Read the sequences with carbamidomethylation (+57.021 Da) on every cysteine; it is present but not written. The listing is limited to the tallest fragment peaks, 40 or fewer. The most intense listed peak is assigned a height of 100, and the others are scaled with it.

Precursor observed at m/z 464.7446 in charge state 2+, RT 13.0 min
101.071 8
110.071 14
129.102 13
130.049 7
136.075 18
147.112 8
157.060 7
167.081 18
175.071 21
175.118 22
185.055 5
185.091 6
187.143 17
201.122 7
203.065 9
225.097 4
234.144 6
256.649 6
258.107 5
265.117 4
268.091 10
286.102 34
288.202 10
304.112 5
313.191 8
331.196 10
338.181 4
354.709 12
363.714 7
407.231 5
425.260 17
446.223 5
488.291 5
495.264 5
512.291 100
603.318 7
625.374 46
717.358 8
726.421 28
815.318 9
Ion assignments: 110.071 (imm(H)) | 175.071 (a2) | 185.055 (b2-H2O) | 201.122 (int(IS)) | 203.065 (b2) | 225.097 (int(SH)) | 256.649 (y4++) | 286.102 (b3-H2O) | 288.202 (y2) | 304.112 (b3) | 313.191 (y5++) | 338.181 (int(ISH)) | 354.709 (y6-H2O++) | 363.714 (y6++) | 407.231 (y7++) | 425.260 (y3) | 495.264 (y4-NH3) | 512.291 (y4) | 625.374 (y5) | 726.421 (y6)
Suggested sequence: DSTISHVR[Methyl] [0.25]

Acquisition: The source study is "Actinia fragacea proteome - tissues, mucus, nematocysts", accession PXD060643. Species: Actinia fragacea. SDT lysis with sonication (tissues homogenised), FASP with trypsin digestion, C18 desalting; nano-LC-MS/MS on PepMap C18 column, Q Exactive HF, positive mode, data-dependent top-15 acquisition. Experimental condition: extract: SDT buffer protein extract, trypsin digest. The proteins underwent trypsin digestion. Tandem mass spectra were obtained on Q Exactive HF by means of HCD fragmentation.